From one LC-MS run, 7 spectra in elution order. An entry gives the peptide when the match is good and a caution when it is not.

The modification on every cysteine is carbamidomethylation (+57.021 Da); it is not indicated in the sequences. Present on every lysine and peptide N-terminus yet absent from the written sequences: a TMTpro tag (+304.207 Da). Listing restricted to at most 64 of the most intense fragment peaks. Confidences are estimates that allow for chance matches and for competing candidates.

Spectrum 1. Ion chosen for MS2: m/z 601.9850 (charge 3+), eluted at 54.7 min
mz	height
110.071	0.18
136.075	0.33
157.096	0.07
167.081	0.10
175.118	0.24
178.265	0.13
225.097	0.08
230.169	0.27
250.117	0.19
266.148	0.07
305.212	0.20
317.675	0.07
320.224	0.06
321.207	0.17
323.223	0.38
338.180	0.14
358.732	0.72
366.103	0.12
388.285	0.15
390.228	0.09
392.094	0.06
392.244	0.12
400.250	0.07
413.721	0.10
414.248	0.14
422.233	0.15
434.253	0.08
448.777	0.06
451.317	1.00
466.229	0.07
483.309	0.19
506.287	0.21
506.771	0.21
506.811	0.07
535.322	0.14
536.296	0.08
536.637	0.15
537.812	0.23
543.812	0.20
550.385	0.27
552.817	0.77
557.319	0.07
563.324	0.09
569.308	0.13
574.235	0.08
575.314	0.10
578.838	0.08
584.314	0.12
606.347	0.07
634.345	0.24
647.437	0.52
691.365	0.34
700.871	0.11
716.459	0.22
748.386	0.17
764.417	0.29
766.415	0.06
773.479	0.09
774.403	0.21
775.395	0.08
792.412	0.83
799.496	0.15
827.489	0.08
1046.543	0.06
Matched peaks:
* 451.317 = y1
* 550.385 = y2
* 647.437 = y3
* 506.771 = y6++
* 392.244 = b1
* 506.287 = b2
* 634.345 = b3
* 691.365 = b4
* 792.412 = b5
* 716.459 = y4-H3PO4
* 358.732 = y4-H3PO4++
* 774.403 = b5-H2O
* 606.347 = a3
* 764.417 = a5
* 366.103 = internal PTS(+79.97)
* 305.212 = cleaved tag
Interpretation: SNQGTPTS(+79.97)PVK (0.98)
PTMs: phosphorylation on S8

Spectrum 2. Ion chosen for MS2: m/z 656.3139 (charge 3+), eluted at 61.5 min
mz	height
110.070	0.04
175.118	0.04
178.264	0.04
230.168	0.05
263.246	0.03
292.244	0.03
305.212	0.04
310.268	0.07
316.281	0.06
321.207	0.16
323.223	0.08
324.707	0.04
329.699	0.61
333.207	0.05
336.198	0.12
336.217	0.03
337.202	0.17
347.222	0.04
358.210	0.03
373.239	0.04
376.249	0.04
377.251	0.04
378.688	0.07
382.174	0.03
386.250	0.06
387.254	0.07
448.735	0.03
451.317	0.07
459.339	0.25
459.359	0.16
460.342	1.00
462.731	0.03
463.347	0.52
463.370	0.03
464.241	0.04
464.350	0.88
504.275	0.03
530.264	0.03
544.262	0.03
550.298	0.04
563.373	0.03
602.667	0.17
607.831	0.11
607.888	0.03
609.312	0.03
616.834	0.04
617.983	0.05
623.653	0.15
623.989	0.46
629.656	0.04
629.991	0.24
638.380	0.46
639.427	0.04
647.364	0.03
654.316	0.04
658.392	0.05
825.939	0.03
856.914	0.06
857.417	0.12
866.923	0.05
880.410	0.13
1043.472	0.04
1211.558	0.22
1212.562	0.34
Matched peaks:
* 175.118 = y1
* 654.316 = y6
* 880.410 = y8
* 1043.472 = y9
* 1211.558 = y11
* 378.688 = b4++
* 462.731 = b6++
* 544.262 = b7++
* 658.392 = b4-H3PO4
* 329.699 = b4-H3PO4++
* 623.653 = p-H3PO4+++
* 305.212 = cleaved tag
Interpretation: GRGT(+79.97)PAYPESTFGSR (0.65)

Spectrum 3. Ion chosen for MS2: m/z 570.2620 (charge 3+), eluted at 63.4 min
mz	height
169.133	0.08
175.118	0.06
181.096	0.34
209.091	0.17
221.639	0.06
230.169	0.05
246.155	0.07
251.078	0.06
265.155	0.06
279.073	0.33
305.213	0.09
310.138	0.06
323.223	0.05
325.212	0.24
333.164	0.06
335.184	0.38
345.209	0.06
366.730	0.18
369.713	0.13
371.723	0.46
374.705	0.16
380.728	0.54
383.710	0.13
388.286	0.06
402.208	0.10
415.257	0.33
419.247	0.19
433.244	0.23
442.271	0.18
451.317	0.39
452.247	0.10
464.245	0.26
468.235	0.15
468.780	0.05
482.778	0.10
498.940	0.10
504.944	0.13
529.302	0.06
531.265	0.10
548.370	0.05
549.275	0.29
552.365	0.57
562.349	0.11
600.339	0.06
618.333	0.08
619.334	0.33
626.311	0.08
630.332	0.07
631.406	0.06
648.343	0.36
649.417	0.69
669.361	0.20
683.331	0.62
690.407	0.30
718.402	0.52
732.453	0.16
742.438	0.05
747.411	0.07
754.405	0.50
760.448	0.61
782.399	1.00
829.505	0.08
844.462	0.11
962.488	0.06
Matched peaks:
* 175.118 = y1
* 246.155 = y2
* 442.271 = b1
* 221.639 = b1++
* 529.302 = b2
* 265.155 = b2++
* 600.339 = b3
* 402.208 = y4-H3PO4
* 549.275 = y5-H3PO4
* 648.343 = y6-H3PO4
* 747.411 = y7-H3PO4
* 844.462 = y8-H3PO4
* 669.361 = b4-H3PO4
* 335.184 = b4-H3PO4++
* 383.710 = b5-H3PO4++
* 433.244 = b6-H3PO4++
* 482.778 = b7-H3PO4++
* 683.331 = b10-H3PO4++
* 305.213 = cleaved tag
Interpretation: HSAS(+79.97)PVVFSS(+79.97)AR (0.70); alternatively HSAS(+79.97)PVVFS(+79.97)SAR (0.25)
The site of the modification is ambiguous.

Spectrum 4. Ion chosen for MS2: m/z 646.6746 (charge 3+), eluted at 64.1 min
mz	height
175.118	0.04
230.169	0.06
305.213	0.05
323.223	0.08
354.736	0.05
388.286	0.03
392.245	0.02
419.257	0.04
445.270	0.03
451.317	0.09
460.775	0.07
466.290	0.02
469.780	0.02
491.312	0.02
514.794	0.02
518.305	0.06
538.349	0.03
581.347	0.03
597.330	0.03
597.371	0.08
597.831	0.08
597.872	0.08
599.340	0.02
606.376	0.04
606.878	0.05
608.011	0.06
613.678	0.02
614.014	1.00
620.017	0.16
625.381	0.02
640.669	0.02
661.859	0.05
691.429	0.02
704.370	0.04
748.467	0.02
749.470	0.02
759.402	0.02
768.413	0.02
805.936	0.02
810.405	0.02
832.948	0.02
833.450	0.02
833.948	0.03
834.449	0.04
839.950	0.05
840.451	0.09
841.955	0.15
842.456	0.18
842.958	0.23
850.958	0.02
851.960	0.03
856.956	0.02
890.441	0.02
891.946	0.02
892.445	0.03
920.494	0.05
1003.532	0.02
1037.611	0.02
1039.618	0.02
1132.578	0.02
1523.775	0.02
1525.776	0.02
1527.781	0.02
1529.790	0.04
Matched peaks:
* 451.317 = y1
* 354.736 = y3++
* 419.257 = y4++
* 392.245 = b1
* 491.312 = b2
* 691.429 = b4
* 920.494 = b6
* 460.775 = y5-H3PO4++
* 1003.532 = b7-H3PO4
* 1132.578 = b8-H3PO4
* 614.014 = p-H3PO4+++
* 640.669 = p-H2O+++
* 305.213 = cleaved tag
Interpretation: SVSLNDT(+79.97)ETRK (0.80)

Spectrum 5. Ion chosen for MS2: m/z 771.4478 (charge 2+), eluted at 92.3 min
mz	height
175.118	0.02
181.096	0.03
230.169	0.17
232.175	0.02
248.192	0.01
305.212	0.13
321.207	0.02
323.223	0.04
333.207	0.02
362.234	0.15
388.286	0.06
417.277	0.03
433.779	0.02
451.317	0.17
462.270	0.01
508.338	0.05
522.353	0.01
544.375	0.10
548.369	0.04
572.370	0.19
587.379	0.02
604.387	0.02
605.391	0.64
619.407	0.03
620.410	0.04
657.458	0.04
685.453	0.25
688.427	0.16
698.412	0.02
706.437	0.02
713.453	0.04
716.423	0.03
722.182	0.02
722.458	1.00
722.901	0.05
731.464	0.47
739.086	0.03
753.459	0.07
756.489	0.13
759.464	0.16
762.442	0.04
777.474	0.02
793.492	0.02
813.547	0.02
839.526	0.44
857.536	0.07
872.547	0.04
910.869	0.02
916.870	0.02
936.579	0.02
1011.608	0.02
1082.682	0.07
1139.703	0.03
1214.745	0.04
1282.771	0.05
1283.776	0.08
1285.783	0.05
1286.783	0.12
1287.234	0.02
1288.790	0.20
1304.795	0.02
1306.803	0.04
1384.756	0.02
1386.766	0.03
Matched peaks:
* 451.317 = y1
* 508.338 = y2
* 605.391 = y3
* 362.234 = b1
* 572.370 = b3
* 685.453 = b4
* 756.489 = b5
* 587.379 = y3-H2O
* 688.427 = y4-H3PO4
* 759.464 = y5-H3PO4
* 872.547 = y6-H3PO4
* 1082.682 = y8-H3PO4
* 839.526 = b6-H3PO4
* 936.579 = b7-H3PO4
* 544.375 = a3
* 657.458 = a4
* 722.458 = p-H3PO4++
* 762.442 = p-H2O++
* 305.212 = cleaved tag
Interpretation: GPILAT(+79.97)PGK (0.99)
PTMs: phosphorylation on T6

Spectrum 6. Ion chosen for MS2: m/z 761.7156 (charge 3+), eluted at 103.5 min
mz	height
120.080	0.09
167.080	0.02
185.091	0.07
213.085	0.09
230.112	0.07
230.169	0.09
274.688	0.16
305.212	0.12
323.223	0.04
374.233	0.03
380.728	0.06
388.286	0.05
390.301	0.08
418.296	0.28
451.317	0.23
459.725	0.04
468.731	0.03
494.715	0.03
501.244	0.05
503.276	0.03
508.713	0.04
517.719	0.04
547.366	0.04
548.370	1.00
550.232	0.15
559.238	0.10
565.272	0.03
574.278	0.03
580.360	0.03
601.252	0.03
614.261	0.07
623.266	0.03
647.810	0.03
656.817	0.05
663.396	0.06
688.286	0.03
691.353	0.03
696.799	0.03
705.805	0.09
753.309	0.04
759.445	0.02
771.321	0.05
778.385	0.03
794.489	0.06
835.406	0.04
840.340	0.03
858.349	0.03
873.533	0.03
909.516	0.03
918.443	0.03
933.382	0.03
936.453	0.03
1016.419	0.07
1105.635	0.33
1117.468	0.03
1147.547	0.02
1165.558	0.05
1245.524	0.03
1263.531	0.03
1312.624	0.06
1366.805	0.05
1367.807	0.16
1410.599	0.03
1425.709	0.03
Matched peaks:
* 451.317 = y1
* 548.370 = y2
* 274.688 = y2++
* 663.396 = y3
* 380.728 = y4++
* 873.533 = y5
* 601.252 = b2
* 688.286 = b3
* 933.382 = b6
* 1263.531 = b9
* 1410.599 = b10
* 503.276 = b2-H3PO4
* 691.353 = b4-H3PO4
* 771.321 = b4-H2O
* 778.385 = b5-H3PO4
* 858.349 = b5-H2O
* 835.406 = b6-H3PO4
* 936.453 = b7-H3PO4
* 1016.419 = b7-H2O
* 1117.468 = b8-H2O
* 1165.558 = b9-H3PO4
* 1245.524 = b9-H2O
* 1312.624 = b10-H3PO4
* 1425.709 = b11-H3PO4
* 185.091 = internal PD-CO
* 213.085 = internal PD
* 230.112 = internal TQ
* 120.080 = Imm-F
* 305.212 = cleaved tag
Interpretation: S(+79.97)ESTSGTTQFIPDPK (0.95)
PTMs: phosphorylation on S1

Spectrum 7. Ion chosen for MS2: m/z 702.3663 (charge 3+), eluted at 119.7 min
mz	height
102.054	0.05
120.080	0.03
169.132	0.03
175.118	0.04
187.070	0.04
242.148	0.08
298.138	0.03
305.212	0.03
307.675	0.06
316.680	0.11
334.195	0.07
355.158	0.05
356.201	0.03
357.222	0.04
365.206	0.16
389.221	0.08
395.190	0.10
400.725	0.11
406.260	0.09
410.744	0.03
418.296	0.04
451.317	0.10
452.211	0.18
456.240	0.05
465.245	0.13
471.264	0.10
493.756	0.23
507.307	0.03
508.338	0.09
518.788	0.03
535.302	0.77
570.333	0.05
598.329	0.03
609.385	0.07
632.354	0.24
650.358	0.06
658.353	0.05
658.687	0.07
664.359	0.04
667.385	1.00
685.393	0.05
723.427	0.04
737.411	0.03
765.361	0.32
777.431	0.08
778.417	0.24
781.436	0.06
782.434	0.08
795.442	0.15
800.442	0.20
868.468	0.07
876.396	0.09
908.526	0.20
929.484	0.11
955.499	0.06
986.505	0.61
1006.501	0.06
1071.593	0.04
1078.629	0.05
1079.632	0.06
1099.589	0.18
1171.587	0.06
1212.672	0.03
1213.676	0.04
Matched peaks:
* 175.118 = y1
* 765.361 = y6
* 1006.501 = y8
* 406.260 = b1
* 535.302 = b2
* 632.354 = b3
* 800.442 = b5
* 929.484 = b6
* 986.505 = b7
* 1099.589 = b8
* 1212.672 = b9
* 357.222 = y3-H3PO4
* 471.264 = y4-H3PO4
* 570.333 = y5-H3PO4
* 667.385 = y6-H3PO4
* 334.195 = y6-H3PO4++
* 795.442 = y7-H3PO4
* 876.396 = y7-NH3
* 908.526 = y8-H3PO4
* 1078.629 = y10-H3PO4
* 782.434 = b5-H2O
* 507.307 = a2
* 1071.593 = a8
* 187.070 = internal EG
* 242.148 = internal LQ
* 298.138 = internal PAE
* 355.158 = internal PAEG
* 395.190 = internal EPPA
* 452.211 = internal PPAEG
* 102.054 = Imm-E
* 305.212 = cleaved tag
* 1079.632 = y10-H3PO4 13C
* 1213.676 = b9 13C
Interpretation: TEPPAEGLLQPVNLS(+79.97)R (0.95)
PTMs: phosphorylation on S15

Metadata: Digestion enzyme: trypsin. Fragmentation method: HCD.